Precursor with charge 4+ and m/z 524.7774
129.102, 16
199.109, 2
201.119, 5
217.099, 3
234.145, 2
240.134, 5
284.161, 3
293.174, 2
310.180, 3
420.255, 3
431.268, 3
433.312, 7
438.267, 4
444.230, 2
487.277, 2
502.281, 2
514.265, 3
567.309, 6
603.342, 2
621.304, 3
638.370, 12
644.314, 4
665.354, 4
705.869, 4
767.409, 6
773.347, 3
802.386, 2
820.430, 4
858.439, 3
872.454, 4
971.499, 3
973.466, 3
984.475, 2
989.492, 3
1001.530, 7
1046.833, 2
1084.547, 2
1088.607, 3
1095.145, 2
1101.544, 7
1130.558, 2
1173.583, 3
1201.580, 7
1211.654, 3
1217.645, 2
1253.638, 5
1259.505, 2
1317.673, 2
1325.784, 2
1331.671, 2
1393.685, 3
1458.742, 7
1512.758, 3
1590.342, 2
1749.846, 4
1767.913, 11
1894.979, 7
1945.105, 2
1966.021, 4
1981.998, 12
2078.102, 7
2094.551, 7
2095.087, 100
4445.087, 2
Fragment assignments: 129.102 = y1-H2O, 201.119 = b2, 284.161 = y4 2+, 310.180 = y2, 438.267 = y3, 514.265 = int(DIER), 567.309 = y4, 621.304 = y5-NH3, 638.370 = y5, 665.354 = b11 2+, 705.869 = y11 2+, 767.409 = y6, 971.499 = b8, 1084.547 = b9-H2O, 1201.580 = b10, 1393.685 = y11-NH3, 1458.742 = b12, 1512.758 = b13-NH3, 1749.846 = y14-H2O, 1767.913 = y14, 1966.021 = y16-NH3
Interpretation: LSKEDIERMVQEAEKYK (secure, 99%)
Theoretical neutral mass: 2095.0620 Da
Precursor error: +8.8 ppm
Matched intensity: 31%
Backbone bonds with an ion: 10 of 16
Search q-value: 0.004
Order not shown by the fragments: L1-S2, E4-I6, E7-R8, M9-V10, Y16-K17

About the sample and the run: The specimen is from Homo sapiens. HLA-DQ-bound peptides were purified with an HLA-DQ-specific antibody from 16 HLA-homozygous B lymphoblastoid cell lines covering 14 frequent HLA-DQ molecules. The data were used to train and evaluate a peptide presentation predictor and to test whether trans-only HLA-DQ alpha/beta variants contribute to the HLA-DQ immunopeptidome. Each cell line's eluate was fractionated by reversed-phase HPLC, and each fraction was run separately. HLA-DQ affinity purification with SPVL3 antibody from cell pellets, acid elution, offline C18 RP-HPLC fractionation at pH 2 (2-min fractions), with iRT peptides added; nanoLC C18 gradient, TripleTOF 5600, positive mode IDA with CID. Sample details: run type: fraction series; strain: IHW09023; material: HLA-homozygous B lymphoblastoid cells; medium: RPMI with 15% fetal bovine serum and sodium pyruvate; extract: HLA-DQ-bound peptides (SPVL3 antibody affinity eluate); fraction: RP-HPLC fraction 24. No protease step here; the peptides were measured undigested. Acquisition was done on TripleTOF 5600.